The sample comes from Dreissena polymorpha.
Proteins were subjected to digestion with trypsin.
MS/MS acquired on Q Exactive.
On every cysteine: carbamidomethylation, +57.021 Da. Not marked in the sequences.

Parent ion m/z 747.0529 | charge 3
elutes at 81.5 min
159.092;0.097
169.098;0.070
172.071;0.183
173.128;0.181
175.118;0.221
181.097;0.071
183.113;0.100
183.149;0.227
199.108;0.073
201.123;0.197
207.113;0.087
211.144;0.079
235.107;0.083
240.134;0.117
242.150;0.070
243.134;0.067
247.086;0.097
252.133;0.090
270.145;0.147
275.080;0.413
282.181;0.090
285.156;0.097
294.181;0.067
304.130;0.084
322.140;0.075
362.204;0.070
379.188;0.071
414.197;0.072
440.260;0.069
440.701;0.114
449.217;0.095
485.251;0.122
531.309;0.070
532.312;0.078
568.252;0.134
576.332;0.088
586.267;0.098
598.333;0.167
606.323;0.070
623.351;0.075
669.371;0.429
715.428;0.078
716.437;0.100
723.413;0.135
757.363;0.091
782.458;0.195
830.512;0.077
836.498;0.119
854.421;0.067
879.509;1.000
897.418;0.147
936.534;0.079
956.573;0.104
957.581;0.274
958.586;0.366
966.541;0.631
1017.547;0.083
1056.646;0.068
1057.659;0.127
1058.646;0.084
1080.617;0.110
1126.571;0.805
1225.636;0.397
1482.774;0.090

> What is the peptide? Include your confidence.
  NCPTIK(carb)GTVVCSPIALFYR | probable

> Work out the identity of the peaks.
175.118	y1
485.251	y3
243.134	y3^2+
598.333	y4
669.371	y5
782.458	y6
879.509	y7
440.260	y7^2+
966.541	y8
1126.571	y9
1225.636	y10
1482.774	y13
275.080	b2
586.267	b5
757.363	b6
379.188	b6^2+
568.252	b5-H2O
897.418	b8-H2O
449.217	b8-H2O^2+
247.086	a2
173.128	int(TV-CO)
181.097	int(PT-H2O)
183.113	int(TV-H2O)
183.149	int(PI-CO)
199.108	int(PT)
201.123	int(TV)
211.144	int(PI)
282.181	int(PIA)